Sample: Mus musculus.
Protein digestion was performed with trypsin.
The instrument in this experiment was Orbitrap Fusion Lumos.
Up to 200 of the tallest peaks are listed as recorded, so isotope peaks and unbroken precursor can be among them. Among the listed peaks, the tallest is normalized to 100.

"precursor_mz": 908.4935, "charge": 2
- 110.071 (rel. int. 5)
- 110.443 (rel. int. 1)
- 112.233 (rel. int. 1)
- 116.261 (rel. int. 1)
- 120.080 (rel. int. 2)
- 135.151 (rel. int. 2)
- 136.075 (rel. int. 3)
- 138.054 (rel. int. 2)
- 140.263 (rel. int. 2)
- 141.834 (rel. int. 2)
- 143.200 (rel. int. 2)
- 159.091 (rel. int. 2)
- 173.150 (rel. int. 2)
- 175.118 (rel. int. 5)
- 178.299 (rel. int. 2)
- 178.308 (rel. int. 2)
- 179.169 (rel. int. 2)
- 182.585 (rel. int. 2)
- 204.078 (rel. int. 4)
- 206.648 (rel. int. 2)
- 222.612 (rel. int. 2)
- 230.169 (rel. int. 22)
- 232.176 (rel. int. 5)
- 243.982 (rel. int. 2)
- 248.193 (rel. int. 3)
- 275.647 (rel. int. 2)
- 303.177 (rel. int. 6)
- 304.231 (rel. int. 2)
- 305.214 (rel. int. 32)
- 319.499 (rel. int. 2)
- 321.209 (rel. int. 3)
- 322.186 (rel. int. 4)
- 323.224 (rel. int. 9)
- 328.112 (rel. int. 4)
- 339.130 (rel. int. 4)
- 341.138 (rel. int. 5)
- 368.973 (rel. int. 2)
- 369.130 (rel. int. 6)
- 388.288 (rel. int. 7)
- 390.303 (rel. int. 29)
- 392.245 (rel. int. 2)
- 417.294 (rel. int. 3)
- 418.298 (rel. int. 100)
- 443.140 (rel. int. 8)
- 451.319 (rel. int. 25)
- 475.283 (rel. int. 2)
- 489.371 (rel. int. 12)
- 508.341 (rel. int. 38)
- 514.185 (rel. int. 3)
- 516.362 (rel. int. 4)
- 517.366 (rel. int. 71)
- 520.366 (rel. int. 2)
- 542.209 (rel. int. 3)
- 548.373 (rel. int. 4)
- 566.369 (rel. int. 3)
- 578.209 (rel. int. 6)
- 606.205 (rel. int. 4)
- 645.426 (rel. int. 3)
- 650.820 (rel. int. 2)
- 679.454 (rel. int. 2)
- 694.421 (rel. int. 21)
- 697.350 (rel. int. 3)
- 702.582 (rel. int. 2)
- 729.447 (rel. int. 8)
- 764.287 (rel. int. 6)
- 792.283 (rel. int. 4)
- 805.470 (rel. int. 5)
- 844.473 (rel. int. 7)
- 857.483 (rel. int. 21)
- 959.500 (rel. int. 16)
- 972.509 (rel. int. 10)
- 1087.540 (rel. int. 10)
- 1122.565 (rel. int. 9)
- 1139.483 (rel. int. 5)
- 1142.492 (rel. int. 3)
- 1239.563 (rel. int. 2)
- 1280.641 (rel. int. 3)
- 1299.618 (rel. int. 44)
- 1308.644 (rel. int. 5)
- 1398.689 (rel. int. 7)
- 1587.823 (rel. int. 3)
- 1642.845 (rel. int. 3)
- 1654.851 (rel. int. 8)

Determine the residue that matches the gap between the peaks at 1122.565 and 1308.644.
The difference is 186.079, which corresponds to tryptophan (W), residue mass 186.079.

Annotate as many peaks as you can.
451.319,y1
508.341,y2
694.421,y3
857.483,y4
972.509,y5
1087.540,y6
1299.618,y8
1398.689,y9
418.298,b1
517.366,b2
729.447,b4
844.473,b5
959.500,b6
1122.565,b7
1308.644,b8
390.303,a1
489.371,a2
1280.641,a8
328.112,internal PDD
443.140,internal PDDD
606.205,internal PDDDY
792.283,internal PDDDYW
136.075,immonium Y
159.091,immonium W
305.214,tag ion
135.151,reporter

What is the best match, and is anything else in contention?
1. [+304.2071]-LVPDDDYWGK[+304.2071]	confident, 99%

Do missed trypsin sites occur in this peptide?
Missed sites: 0.

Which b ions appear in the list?
b1, b2, b4, b5, b6, b7 and b8.